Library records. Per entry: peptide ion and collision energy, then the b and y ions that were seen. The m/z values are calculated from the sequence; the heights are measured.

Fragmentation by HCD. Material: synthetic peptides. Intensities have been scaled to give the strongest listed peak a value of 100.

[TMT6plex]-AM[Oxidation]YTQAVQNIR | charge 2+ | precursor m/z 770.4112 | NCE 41
• 175.119 → 100 [y1]
• 288.203 → 18 [y2]
• 301.207 → 86 [b1]
• 402.246 → 14 [y3]
• 448.243 → 13 [b2]
• 530.305 → 13 [y4]
• 611.306 → 8 [b3]
• 629.373 → 13 [y5]
• 700.410 → 23 [y6]
• 712.354 → 7 [b4]
• 828.469 → 78 [y7]
• 840.412 → 12 [b5]
• 911.449 → 19 [b6]
• 929.516 → 30 [y8]
• 1010.518 → 5 [b7]
• 1092.580 → 36 [y9]

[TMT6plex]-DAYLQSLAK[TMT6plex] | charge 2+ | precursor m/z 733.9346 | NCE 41
• 345.197 → 96 [b1]
• 376.276 → 40 [y1]
• 416.234 → 91 [b2]
• 447.313 → 37 [y2]
• 560.397 → 13 [y3]
• 579.298 → 100 [b3]
• 647.429 → 26 [y4]
• 692.382 → 42 [b4]
• 775.488 → 13 [y5]
• 820.440 → 31 [b5]
• 888.572 → 7 [y6]
• 907.472 → 20 [b6]
• 1020.556 → 4 [b7]
• 1051.635 → 3 [y7]
• 1091.593 → 3 [b8]
• 1122.672 → 3 [y8]

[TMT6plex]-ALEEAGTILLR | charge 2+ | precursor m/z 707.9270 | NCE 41
• 175.119 → 100 [y1]
• 288.203 → 11 [y2]
• 301.207 → 65 [b1]
• 401.287 → 9 [y3]
• 414.291 → 29 [b2]
• 514.371 → 8 [y4]
• 543.334 → 40 [b3]
• 615.419 → 4 [y5]
• 672.377 → 48 [b4]
• 743.477 → 35 [y7]
• 800.435 → 49 [b6]
• 872.520 → 30 [y8]
• 901.483 → 70 [b7]
• 1001.563 → 22 [y9]
• 1014.567 → 18 [b8]
• 1114.647 → 23 [y10]
• 1127.651 → 11 [b9]

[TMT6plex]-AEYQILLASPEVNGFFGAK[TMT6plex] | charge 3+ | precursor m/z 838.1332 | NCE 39
• 376.276 → 35 [y1]
• 430.250 → 15 [b2]
• 447.313 → 12 [y2]
• 504.334 → 57 [y3]
• 593.313 → 15 [b3]
• 647.853 → 5 [y10^2]
• 651.403 → 55 [y4]
• 721.372 → 81 [b4]
• 798.471 → 13 [y5]
• 834.456 → 100 [b5]
• 855.493 → 23 [y6]
• 947.540 → 64 [b6]
• 969.536 → 23 [y7]
• 1060.624 → 30 [b7]
• 1068.604 → 7 [y8]
• 1131.661 → 18 [b8]
• 1218.693 → 11 [b9]
• 1294.699 → 18 [y10]
• 1381.731 → 7 [y11]

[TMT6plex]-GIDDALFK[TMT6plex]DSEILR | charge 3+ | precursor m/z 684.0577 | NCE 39
• 175.119 → 100 [y1]
• 287.192 → 17 [b1]
• 288.203 → 10 [y2]
• 400.276 → 13 [b2]
• 401.287 → 33 [y3]
• 515.303 → 42 [b3]
• 530.330 → 3 [y4]
• 545.327 → 6 [y7^2]
• 617.362 → 73 [y5]
• 618.861 → 10 [y8^2]
• 630.330 → 69 [b4]
• 659.892 → 14 [b8^2]
• 675.403 → 8 [y9^2]
• 701.367 → 29 [b5]
• 710.922 → 62 [y10^2]
• 717.406 → 52 [b9^2]
• 732.389 → 10 [y6]
• 760.922 → 9 [b10^2]
• 768.435 → 24 [y11^2]
• 814.451 → 17 [b6]
• 825.443 → 53 [b11^2]
• 825.949 → 46 [y12^2]
• 881.985 → 18 [b12^2]
• 882.491 → 15 [y13^2]
• 938.527 → 20 [b13^2]
• 961.519 → 4 [b7]
• 1089.646 → 3 [y7]
• 1236.715 → 3 [y8]

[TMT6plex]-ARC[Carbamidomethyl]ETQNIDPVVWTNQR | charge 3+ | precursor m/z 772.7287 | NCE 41
• 175.119 → 100 [y1]
• 229.158 → 24 [b2^2]
• 301.207 → 42 [b1]
• 303.178 → 24 [y2]
• 309.173 → 7 [b3^2]
• 352.677 → 3 [y5^2]
• 373.694 → 34 [b4^2]
• 417.220 → 21 [y3]
• 424.218 → 21 [b5^2]
• 457.308 → 25 [b2]
• 488.248 → 50 [b6^2]
• 500.272 → 5 [y8^2]
• 518.268 → 37 [y4]
• 545.269 → 73 [b7^2]
• 601.811 → 8 [b8^2]
• 617.339 → 4 [b3]
• 659.325 → 45 [b9^2]
• 704.347 → 49 [y5]
• 746.382 → 19 [b4]
• 803.416 → 59 [y6]
• 847.429 → 24 [b5]
• 902.484 → 16 [y7]
• 975.488 → 16 [b6]
• 999.537 → 76 [y8]
• 1071.534 → 6 [b16^2]
• 1089.531 → 34 [b7]
• 1114.564 → 4 [y9]
• 1202.615 → 4 [b8]
• 1317.642 → 14 [b9]